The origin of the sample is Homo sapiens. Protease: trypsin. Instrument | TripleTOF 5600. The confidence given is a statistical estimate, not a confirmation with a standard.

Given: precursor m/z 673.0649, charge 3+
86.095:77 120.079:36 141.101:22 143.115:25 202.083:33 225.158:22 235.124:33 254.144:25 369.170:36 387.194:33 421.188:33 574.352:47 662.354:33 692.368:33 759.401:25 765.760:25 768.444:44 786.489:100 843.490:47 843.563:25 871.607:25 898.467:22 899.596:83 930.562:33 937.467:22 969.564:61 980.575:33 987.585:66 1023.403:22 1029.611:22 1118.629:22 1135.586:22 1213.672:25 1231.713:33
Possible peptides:
1. KIGFLGLGLMGSGIVSNLLK | 90%
PTMs: none
Elemental formula: C93H161N23O24S
Theoretical neutral mass: 2016.1806 Da
Mass error: -3.8 ppm
Intensity explained: 46%
Bond coverage: 5 of 19
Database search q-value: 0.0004
Taxon: Homo sapiens
Residues the ladder does not order: K1-G8, S12-V15, S16-K20
Matched peaks: y5 (574.352), y9 (930.562), y10 (987.585), y11 (1118.629), y12 (1231.713), b8 (786.489), y10-H2O (969.564), b2-NH3 (225.158), b3-H2O++ (141.101), b13-H2O (1213.672), int. SN (202.083), L/I immonium (86.095), F immonium (120.079)